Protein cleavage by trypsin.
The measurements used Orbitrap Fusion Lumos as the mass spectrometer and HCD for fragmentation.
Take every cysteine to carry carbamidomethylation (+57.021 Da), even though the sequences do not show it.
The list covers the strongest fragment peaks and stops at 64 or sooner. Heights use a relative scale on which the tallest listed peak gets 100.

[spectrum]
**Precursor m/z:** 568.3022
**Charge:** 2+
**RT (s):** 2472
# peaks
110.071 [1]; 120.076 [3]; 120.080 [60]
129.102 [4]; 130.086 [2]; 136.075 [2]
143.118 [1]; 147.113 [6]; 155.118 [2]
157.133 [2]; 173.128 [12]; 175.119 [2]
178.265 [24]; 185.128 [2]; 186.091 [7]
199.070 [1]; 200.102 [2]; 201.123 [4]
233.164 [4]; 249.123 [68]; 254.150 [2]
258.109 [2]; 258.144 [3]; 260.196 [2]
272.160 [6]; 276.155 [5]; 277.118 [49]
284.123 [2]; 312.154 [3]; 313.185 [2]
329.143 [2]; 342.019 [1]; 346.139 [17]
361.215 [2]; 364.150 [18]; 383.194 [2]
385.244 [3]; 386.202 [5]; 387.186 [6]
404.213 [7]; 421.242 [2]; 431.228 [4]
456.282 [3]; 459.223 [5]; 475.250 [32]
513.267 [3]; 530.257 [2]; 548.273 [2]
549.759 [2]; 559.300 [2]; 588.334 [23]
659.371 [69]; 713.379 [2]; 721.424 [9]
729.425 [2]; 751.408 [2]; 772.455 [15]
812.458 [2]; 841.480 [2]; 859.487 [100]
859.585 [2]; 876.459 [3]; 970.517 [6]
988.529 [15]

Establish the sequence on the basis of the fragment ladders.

The precursor ion at m/z 568.3022 carries charge 2+, so its neutral mass is 1134.590 Da.

From the C-terminus, the y series, with water plus one proton (19.018) as its origin:
y1 147.113: +128.095 = K
y2 276.155: +129.042 = E
y3 404.213: +128.058 = Q
y4 475.250: +71.037 = A
y5 588.334: +113.084 = L/I
y6 659.371: +71.037 = A
y7 772.455: +113.084 = L/I
y8 859.487: +87.032 = S
y9 988.529: +129.042 = E
MH+ - last y ion: 147.07 = F

b-ion ladder, read starting at the N-terminus, from a single proton (1.007):
b2 277.118: +276.111 = possibly E + F (order not shown)
b3 364.150: +87.032 = S
b5 548.273: +184.123 = possibly A + L/I (order not shown)

Record: peptide FESIAIAQEK, matched; mass 1134.592 Da, calculated. The ladders do not distinguish L from I.

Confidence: confident, 99%
Fragment annotation: 120.080 = imm. F, 129.102 = y1-H2O+, 130.086 = y1-NH3+, 147.113 = y1+, 157.133 = int. IA-CO, 173.128 = int. SI-CO, 185.128 = int. IA, 200.102 = int. AQ, 201.123 = int. SI, 249.123 = a2+, 254.150 = int. SIA-H2O, 258.109 = int. QE, 258.144 = y2-H2O+, 272.160 = int. SIA, 276.155 = y2+, 277.118 = b2+, 313.185 = int. IAQ, 329.143 = int. AQE, 346.139 = b3-H2O+, 364.150 = b3+, 385.244 = int. SIAI, 386.202 = y3-H2O+, 387.186 = y3-NH3+, 404.213 = y3+, 421.242 = y8-H2O++, 459.223 = b4-H2O+, 475.250 = y4+, 530.257 = b5-H2O+, 548.273 = b5+, 559.300 = precursor-H2O++, 588.334 = y5+, 659.371 = y6+, 772.455 = y7+, 841.480 = y8-H2O+, 859.487 = y8+, 970.517 = y9-H2O+, 988.529 = y9+